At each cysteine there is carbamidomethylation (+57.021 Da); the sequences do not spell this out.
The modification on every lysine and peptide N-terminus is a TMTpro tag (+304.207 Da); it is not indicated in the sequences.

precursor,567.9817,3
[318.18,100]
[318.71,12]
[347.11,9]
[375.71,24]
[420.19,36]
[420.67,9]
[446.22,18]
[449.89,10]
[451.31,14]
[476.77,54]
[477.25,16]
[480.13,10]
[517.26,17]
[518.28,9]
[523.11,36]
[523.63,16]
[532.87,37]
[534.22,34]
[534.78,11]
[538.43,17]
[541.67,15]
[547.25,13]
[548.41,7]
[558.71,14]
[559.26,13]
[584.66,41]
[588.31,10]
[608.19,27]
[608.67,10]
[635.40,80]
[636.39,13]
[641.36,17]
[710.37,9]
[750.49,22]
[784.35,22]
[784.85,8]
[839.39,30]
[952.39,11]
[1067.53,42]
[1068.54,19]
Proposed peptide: GNAYEIDPSK
Posterior probability: 0.99
Other possibilities: none
Mods: only the fixed ones | Error: +0.1 ppm | Matched intensity: 57% | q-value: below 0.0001 | Source protein: HTH marR-type domain-containing protein (KY5_7672c, A0A291QLI8) | Residues: 67-76 | Measured neutral mass: 1700.923 Da
Peak annotations: 451.31 y1 | 538.43 y2 | 635.40 y3 | 318.18 y3(2+) | 750.49 y4 | 375.71 y4(2+) | 547.25 b3 | 710.37 b4 | 839.39 b5 | 420.19 b5(2+) | 952.39 b6 | 476.77 b6(2+) | 1067.53 b7 | 534.22 b7(2+) | 636.39 y3 M+1 | 1068.54 b7 M+1

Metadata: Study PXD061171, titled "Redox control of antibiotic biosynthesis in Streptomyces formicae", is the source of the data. The specimen is from Streptomyces formicae. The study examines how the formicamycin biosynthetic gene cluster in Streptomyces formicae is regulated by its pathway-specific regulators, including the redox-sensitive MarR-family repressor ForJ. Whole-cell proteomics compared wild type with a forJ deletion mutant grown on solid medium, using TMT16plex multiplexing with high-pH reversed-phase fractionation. Conditions of this sample: material: whole-cell biomass; medium: SFM agar; time: 5 days growth. The proteins underwent trypsin digestion. How were the spectra acquired? On Orbitrap Eclipse, using CID. MS2 resolution: low (0.5 m/z tolerance).